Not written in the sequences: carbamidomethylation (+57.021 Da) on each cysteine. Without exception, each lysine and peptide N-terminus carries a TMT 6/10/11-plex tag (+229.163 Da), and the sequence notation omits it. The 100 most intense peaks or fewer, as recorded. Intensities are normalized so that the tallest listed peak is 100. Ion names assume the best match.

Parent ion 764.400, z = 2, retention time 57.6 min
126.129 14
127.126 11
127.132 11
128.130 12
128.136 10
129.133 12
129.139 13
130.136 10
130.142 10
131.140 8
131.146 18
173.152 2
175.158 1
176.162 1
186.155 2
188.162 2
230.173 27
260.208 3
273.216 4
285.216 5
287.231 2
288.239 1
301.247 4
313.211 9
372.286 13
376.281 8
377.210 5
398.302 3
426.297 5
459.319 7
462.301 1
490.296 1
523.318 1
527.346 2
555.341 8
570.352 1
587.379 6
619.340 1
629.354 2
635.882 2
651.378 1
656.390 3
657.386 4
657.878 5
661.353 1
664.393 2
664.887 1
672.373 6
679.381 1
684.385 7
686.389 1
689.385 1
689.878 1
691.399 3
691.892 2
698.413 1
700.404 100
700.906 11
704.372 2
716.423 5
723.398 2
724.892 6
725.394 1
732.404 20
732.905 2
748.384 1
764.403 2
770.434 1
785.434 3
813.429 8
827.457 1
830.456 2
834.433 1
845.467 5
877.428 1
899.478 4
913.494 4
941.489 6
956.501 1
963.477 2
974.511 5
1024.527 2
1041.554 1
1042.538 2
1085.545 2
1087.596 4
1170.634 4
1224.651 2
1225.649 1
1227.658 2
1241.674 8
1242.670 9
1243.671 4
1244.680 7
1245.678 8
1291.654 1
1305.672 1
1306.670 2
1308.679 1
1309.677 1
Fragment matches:
126.129	tag reporter
127.126	tag reporter
127.132	tag reporter
128.130	tag reporter
128.136	tag reporter
129.133	tag reporter
129.139	tag reporter
130.136	tag reporter
130.142	tag reporter
131.140	tag reporter
131.146	tag reporter
230.173	cleaved tag
376.281	y1
377.210	b1
426.297	b2-CH4SO
459.319	y2-CH4SO
462.301	a2
490.296	b2
523.318	y2
555.341	b3-CH4SO
587.379	y3-CH4SO
619.340	b3
651.378	y3
684.385	b4-CH4SO
716.423	y4-CH4SO
732.404	p-CH4SO²⁺
732.905	p-CH4SO²⁺ iso1
748.384	b4
764.403	p²⁺
813.429	b5-CH4SO
845.467	y5-CH4SO
877.428	b5
941.489	b6-CH4SO
974.511	y6-CH4SO
1087.596	y7-CH4SO
Best candidate: M[Oxidation]IEEEQM[Oxidation]K (prob. 90%)
Theoretical neutral mass: 1526.7726 Da
Matched intensity: 48%
Bonds covered: 7 of 7
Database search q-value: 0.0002
Source protein: Large ribosomal subunit protein bL19 (rplS, B8FRL1)
Location: 6-13
Taxon: Desulfitobacterium hafniense

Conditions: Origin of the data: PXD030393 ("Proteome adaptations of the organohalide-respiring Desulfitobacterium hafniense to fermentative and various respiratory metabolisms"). Organism(s): Desulfitobacterium hafniense DCB-2. The digestion used trypsin. The fragmentation method was HCD, and the measurements were made on Orbitrap Fusion Lumos.